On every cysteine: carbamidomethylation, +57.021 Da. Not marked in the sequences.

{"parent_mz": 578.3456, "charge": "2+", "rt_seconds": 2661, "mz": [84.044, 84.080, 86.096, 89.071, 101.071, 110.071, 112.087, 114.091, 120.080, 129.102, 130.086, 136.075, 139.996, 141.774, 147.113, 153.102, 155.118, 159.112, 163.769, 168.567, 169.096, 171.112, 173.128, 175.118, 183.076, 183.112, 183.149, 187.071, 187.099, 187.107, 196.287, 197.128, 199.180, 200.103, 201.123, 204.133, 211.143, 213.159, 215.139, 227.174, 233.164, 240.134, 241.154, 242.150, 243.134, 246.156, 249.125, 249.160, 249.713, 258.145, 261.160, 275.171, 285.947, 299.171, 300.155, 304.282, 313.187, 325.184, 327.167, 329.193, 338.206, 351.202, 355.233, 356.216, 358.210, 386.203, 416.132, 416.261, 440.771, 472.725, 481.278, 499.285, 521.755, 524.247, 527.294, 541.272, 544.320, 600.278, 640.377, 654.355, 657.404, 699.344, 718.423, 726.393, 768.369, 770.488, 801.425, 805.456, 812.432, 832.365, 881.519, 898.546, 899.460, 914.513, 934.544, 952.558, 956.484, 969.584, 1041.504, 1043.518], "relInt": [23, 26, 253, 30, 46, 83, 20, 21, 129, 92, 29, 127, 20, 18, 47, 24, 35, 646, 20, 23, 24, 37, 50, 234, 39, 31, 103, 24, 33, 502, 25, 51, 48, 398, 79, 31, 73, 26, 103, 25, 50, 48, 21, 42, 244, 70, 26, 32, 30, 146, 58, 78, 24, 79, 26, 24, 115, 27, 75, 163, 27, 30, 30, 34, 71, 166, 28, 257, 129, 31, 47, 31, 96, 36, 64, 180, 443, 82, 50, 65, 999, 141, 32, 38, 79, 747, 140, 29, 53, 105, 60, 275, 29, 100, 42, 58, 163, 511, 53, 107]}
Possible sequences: {"SVAQIIQGLAR": "99%"}
Modifications: none; Molecular formula: C50H90N16O15; Calculated monoisotopic mass: 1154.6772 Da; Mass error: -0.4 ppm; Residues the ladder does not order: S1-V2, G8-L9
Annotation:
175.118: y1 +R
246.156: y2 +A
416.261: y4 +GL
544.320: y5 +Q
657.404: y6 +I
770.488: y7 +I
898.546: y8 +Q
969.584: y9 +A
187.107: b2 +SV
258.145: b3 +A
386.203: b4 +Q
499.285: b5 +I
527.294: y5-17
640.377: y6-17
881.519: y8-17
952.558: y9-17
169.096: b2-18
240.134: b3-18
481.278: b5-18
159.112: a2
358.210: a4
171.112: int. VA
199.180: int. II-28
200.103: int. AQ
227.174: int. II
242.150: int. QI
299.171: int. VAQ
313.187: int. AQI
355.233: int. QII
84.044: immonium Q-17
86.096: immonium L/I
101.071: immonium Q
112.087: immonium R-17
Likely also present: LSGSIVYFDR (2+, m/z 578.80): b2 201.123, y4 600.278, y5 699.344, y6 812.432, y7 899.460, y8 956.484, y9 1043.518

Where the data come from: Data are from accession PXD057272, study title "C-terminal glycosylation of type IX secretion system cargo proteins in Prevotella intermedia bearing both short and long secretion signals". The sample under study is from Prevotella intermedia ATCC 25611 = DSM 20706. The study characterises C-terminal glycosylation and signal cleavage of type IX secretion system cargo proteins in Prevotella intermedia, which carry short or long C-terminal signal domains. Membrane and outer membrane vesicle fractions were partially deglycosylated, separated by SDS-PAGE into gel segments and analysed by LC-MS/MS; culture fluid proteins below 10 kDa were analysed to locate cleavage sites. Recorded for this sample: strain: ATCC 25611; medium: brain-heart infusion and tryptic soy broth with hemin, vitamin K and cysteine; time: 24 h growth. Proteolytic enzyme: trypsin. MS/MS acquired on Orbitrap Fusion Lumos.